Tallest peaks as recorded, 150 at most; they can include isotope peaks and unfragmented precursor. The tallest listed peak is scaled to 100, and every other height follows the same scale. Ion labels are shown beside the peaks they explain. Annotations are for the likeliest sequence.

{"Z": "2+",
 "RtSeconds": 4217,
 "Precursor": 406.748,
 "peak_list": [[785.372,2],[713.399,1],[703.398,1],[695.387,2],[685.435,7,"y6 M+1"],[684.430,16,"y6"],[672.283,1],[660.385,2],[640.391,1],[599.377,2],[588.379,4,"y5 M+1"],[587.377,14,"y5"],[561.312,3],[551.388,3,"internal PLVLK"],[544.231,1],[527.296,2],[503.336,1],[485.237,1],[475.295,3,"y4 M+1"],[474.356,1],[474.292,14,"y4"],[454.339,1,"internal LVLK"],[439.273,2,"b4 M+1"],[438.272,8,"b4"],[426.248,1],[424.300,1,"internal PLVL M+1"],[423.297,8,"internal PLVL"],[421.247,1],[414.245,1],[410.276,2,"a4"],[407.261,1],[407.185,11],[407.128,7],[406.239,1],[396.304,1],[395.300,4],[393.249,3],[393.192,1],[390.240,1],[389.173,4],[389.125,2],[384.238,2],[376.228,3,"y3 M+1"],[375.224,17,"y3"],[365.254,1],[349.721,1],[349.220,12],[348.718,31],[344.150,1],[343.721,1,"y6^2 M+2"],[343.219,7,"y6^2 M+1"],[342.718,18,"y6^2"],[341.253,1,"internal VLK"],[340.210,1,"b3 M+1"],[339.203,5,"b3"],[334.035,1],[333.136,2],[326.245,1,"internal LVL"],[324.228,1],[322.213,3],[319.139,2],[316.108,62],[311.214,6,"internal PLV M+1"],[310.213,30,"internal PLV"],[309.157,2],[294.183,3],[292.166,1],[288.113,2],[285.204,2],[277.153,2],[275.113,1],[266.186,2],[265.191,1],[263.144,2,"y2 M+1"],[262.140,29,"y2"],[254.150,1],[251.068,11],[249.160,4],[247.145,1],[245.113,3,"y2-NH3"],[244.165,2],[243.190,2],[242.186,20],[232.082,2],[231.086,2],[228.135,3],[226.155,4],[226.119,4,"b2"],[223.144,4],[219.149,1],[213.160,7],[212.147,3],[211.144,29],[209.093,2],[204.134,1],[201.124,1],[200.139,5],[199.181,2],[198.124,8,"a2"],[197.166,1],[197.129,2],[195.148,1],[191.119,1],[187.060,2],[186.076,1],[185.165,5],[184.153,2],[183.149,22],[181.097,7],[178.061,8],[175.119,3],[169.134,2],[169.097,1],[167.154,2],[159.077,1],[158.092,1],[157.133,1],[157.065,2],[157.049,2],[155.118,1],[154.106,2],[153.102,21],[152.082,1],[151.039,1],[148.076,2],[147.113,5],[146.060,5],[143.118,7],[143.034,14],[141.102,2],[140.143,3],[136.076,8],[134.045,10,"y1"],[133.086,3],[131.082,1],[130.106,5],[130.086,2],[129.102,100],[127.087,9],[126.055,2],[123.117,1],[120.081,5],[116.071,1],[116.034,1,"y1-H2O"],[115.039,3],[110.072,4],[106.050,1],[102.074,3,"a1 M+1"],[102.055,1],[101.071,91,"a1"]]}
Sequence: (+57.02)-APLVLKD (confidence 85%)
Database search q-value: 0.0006
Protein: Parkinson disease protein 7 (PARK7, Q99497)
Position in protein: 183-189
Protein's organism: Homo sapiens
Measured neutral mass: 811.481 Da

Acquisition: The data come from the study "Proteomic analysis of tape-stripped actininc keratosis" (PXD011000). Species: Homo sapiens. Sample details: material: skin stratum corneum (tape strip); clinical group: actinic keratosis lesion. The digestion used trypsin. Measured on Q Exactive (HCD).